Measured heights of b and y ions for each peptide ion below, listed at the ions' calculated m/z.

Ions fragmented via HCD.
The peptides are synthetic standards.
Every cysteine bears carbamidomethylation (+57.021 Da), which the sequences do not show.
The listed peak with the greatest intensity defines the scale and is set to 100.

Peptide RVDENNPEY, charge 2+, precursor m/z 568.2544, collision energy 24
728.332/100 [b6]
954.428/38 [b8]
408.177/34 [y3]
182.081/23 [y1]
477.717/18 [b8 2+]
413.196/15 [b7 2+]
364.670/14 [b6 2+]
614.289/7 [b5]
522.219/2 [y4]
371.204/2 [b3]
500.246/1 [b4]
256.177/1 [b2]

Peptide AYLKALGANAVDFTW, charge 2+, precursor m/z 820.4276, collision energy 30
306.145/100 [y2]
205.097/61 [y1]
235.108/41 [b2]
1187.642/39 [b12]
660.408/30 [b6]
487.277/30 [b10 2+]
973.547/29 [b10]
451.758/26 [b9 2+]
547.324/23 [b5]
788.466/20 [b8]
902.509/15 [b9]
1072.615/14 [b11]
348.192/12 [b3]
718.383/9 [b14 2+]
1334.710/8 [b13]
594.325/8 [b12 2+]
717.429/8 [b7]
476.287/7 [b4]
453.213/5 [y3]
1435.758/4 [b14]
536.811/2 [b11 2+]
1292.663/2 [y12]
667.309/2 [y5]
568.240/2 [y4]

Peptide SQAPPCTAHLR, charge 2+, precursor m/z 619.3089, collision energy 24
476.245/100 [y8 2+]
951.483/30 [y8]
511.764/21 [y9 2+]
216.098/19 [b2]
287.135/15 [b3]
1022.520/11 [y9]
854.430/10 [y7]
384.188/1 [b4]
427.719/1 [y7 2+]
175.119/1 [y1]
950.415/1 [b9]
425.262/1 [y3]
597.347/1 [y5]
288.203/1 [y2]

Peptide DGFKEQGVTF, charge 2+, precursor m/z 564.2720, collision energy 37
166.086/100 [y1]
267.134/80 [y2]
762.342/34 [b7]
577.262/15 [b5]
448.219/10 [b4]
861.410/8 [b8]
705.320/8 [b6]
173.056/5 [b2]
320.124/5 [b3]
481.733/3 [b9 2+]
381.674/2 [b7 2+]
962.458/2 [b9]
808.420/1 [y7]

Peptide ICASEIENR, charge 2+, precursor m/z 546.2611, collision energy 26
818.400/100 [y7]
274.122/38 [b2]
747.363/36 [y6]
489.719/28 [y8 2+]
978.431/25 [y8]
531.289/10 [y4]
345.159/9 [b3]
660.331/9 [y5]
418.204/6 [y3]
289.162/5 [y2]
561.234/3 [b5]
432.191/2 [b4]
175.119/1 [y1]
674.318/1 [b6]

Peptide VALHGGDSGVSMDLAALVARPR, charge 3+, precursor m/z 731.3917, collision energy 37
886.460/100 [y18 2+]
771.925/52 [y15 2+]
483.814/32 [y9 2+]
175.119/31 [y1]
171.113/17 [b2]
954.989/16 [y19 2+]
857.949/16 [y17 2+]
272.172/16 [y2]
650.364/15 [y12 2+]
829.438/9 [y16 2+]
782.500/9 [y7]
966.621/8 [y9]
284.197/7 [b3]
598.378/7 [y5]
893.448/7 [b10]
1226.547/7 [b13]
853.537/6 [y8]
499.310/6 [y4]
1081.648/6 [y10]
711.462/6 [y6]
299.693/5 [y5 2+]

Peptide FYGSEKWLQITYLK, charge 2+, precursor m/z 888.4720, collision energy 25
733.406/100 [y12 2+]
1064.614/93 [y8]
524.308/73 [y4]
878.535/66 [y7]
260.197/57 [y2]
423.260/46 [y3]
814.938/46 [y13 2+]
765.451/43 [y6]
147.113/42 [y1]
898.409/42 [b7]
1192.709/33 [y9]
712.330/33 [b6]
1465.805/31 [y12]
311.139/31 [b2]
1252.636/31 [b10]
1011.493/30 [b8]
584.235/29 [b5]
677.346/27 [b11 2+]
1139.552/26 [b9]
637.392/23 [y5]
1353.684/20 [b11]
704.895/18 [y11 2+]
1629.831/17 [b13]
1321.751/15 [y10]
758.877/15 [b12 2+]
368.160/15 [b3]
1516.747/14 [b12]
626.822/12 [b10 2+]
455.193/10 [b4]
570.280/8 [b9 2+]
661.379/6 [y10 2+]
596.858/5 [y9 2+]
1408.783/5 [y11]

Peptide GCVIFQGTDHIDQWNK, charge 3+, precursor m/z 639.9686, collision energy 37
218.059/100 [b2]
261.156/32 [y2]
317.128/29 [b3]
147.113/24 [y1]
1213.560/20 [y10]
690.321/17 [y5]
940.464/14 [y7]
447.235/13 [y3]
575.294/11 [y4]
607.283/9 [y10 2+]
801.389/9 [y13 2+]
744.847/8 [y12 2+]
803.405/8 [y6]
1055.490/6 [y8]

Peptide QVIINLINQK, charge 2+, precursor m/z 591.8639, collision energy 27
729.425/100 [y6]
955.594/95 [y8]
842.509/78 [y7]
228.134/69 [b2]
389.214/49 [y3]
341.218/35 [b3]
502.298/34 [y4]
615.382/28 [y5]
147.113/16 [y1]
454.302/10 [b4]
421.758/8 [y7 2+]
275.171/7 [y2]
1054.662/5 [y9]
478.300/5 [y8 2+]
681.429/4 [b6]
568.345/3 [b5]

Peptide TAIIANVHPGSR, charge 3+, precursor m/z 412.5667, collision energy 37
416.225/100 [y4]
553.284/35 [y5]
173.092/26 [b2]
837.433/25 [y8]
766.395/14 [y7]
652.353/11 [y6]
277.146/10 [y5 2+]
419.220/10 [y8 2+]
175.119/9 [y1]
319.172/6 [y3]
383.701/3 [y7 2+]
950.517/3 [y9]
286.176/3 [b3]
475.762/2 [y9 2+]
326.680/2 [y6 2+]
262.151/2 [y2]
208.616/2 [y4 2+]

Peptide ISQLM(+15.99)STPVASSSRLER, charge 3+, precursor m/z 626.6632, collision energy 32
645.344/100 [y12 2+]
718.862/88 [y13 2+]
551.304/72 [y10 2+]
775.404/67 [y14 2+]
601.828/25 [y11 2+]
882.949/23 [y16 2+]
329.182/15 [b3]
175.119/13 [y1]
839.433/12 [y15 2+]
201.123/7 [b2]
874.434/5 [b8]
589.301/5 [b5]
453.244/4 [y8 2+]
442.266/4 [b4]
1101.601/2 [y10]
417.725/2 [y7 2+]
502.778/2 [y9 2+]
834.443/1 [y7]
374.209/1 [y6 2+]
417.246/1 [y3]
905.480/1 [y8]
304.162/1 [y2]
747.411/1 [y6]
731.372/1 [b14 2+]
777.381/1 [b7]
1004.548/1 [y9]
1289.681/1 [y12]
330.693/1 [y5 2+]

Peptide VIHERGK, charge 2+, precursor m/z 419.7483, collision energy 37
313.672/100 [y5 2+]
626.337/95 [y5]
147.113/52 [y1]
489.278/50 [y4]
360.235/19 [y3]
370.214/13 [y6 2+]
739.421/12 [y6]
240.134/5 [b4 2+]
350.219/5 [b3]
204.134/4 [y2]
213.160/4 [b2]
318.185/2 [b5 2+]